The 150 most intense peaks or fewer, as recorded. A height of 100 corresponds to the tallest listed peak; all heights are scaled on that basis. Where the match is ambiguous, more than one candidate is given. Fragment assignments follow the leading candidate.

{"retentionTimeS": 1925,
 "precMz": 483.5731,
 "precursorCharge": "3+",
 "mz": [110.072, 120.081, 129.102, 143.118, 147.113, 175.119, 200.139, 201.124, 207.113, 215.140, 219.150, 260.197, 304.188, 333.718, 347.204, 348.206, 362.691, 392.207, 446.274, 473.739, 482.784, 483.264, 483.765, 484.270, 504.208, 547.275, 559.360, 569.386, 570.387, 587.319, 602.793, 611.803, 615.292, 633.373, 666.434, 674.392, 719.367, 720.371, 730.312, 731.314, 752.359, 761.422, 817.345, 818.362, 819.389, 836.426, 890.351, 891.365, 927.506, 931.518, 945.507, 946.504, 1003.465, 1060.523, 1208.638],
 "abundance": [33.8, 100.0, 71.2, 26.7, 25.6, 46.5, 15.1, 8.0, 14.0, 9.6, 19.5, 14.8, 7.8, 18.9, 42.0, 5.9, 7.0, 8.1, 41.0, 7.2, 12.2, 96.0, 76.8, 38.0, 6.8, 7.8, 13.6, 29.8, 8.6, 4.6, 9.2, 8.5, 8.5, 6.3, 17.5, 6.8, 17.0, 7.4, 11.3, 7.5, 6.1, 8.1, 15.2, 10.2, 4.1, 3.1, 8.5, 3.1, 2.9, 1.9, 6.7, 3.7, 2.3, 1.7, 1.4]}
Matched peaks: 175.119 y1+, 347.204 y3+, 348.206 y3+ isotope, 446.274 y4+, 504.208 b4+, 559.360 y5+, 674.392 y6+, 761.422 y7+, 890.351 b8+, 927.506 y9-H2O+, 945.507 y9+, 946.504 y9+ isotope, 1060.523 y10+
Rank 1: MEKDPSSDLVATR (near certain, 99%)
Mods: none
Formula: C59H101N17O23S
Error: -0.2 ppm
Intensity explained: 19%
Cleavages seen: 8 of 12
Protein: Transcription termination factor 2 (Ttf2, Q5NC05)
Position in protein: 177-189
Organism: Mus musculus
Observed mass: 1447.697 Da
Residues whose order the peaks leave open: M1-K3, P5-S6, A11-T12

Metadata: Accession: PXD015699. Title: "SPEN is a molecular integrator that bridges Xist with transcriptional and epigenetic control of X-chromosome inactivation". The sample was taken from Mus musculus. The sample: material: nuclear extract; extract: GFP-trap immunoprecipitate. For digestion, trypsin was used. For these measurements the instrument was Q Exactive HF-X and fragmentation was done by HCD.